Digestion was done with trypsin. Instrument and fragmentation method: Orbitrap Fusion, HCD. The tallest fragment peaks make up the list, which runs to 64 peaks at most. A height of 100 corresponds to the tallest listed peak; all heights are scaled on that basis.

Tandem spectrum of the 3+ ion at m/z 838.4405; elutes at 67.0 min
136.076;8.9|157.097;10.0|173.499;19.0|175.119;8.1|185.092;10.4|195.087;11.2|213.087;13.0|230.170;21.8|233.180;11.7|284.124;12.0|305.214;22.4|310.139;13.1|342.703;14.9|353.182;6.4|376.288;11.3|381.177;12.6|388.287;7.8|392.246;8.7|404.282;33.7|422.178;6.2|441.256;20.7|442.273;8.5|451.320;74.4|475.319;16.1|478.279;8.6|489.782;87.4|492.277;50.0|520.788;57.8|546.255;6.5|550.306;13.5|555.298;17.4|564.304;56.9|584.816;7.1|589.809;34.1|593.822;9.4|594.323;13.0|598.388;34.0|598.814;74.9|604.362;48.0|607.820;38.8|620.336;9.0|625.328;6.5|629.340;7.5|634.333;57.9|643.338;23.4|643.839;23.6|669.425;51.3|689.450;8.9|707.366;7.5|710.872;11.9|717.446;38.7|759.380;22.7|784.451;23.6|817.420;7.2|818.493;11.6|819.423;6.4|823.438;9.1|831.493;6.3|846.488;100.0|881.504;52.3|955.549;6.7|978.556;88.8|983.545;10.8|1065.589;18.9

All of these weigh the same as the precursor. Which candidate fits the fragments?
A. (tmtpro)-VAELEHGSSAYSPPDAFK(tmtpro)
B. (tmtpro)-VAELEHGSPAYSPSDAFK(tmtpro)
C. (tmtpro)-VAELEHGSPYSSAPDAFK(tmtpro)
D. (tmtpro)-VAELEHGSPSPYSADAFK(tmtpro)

Candidate A: (tmtpro)-VAELEHGSSAYSPPDAFK(tmtpro). Matched b and y ion counts: 20 for A, 13 for B, 15 for C and 13 for D.

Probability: 99%
Explained peaks: y1 (451.32) | y2 (598.39) | y3 (669.43) | y4 (784.45) | y5 (881.50) | y5²⁺ (441.26) | y6 (978.56) | y6²⁺ (489.78) | y7 (1065.59) | b1 (404.28) | b2 (475.32) | b3 (604.36) | b4 (717.45) | b5 (846.49) | b6 (983.55) | b6²⁺ (492.28) | b7²⁺ (520.79) | b8²⁺ (564.30) | b9²⁺ (607.82) | b10²⁺ (643.34) | b8-H2O²⁺ (555.30) | b9-H2O²⁺ (598.81) | b10-H2O²⁺ (634.33) | b12-H2O²⁺ (759.38) | a1 (376.29) | a4 (689.45) | a5 (818.49) | a6 (955.55) | SP-CO internal (157.10) | SP internal (185.09) | HG internal (195.09) | PD internal (213.09) | PDA internal (284.12) | PPD internal (310.14) | PPDA internal (381.18) | imm(Y) (136.08) | cleaved tag (305.21) | b10²⁺ M+1 (643.84)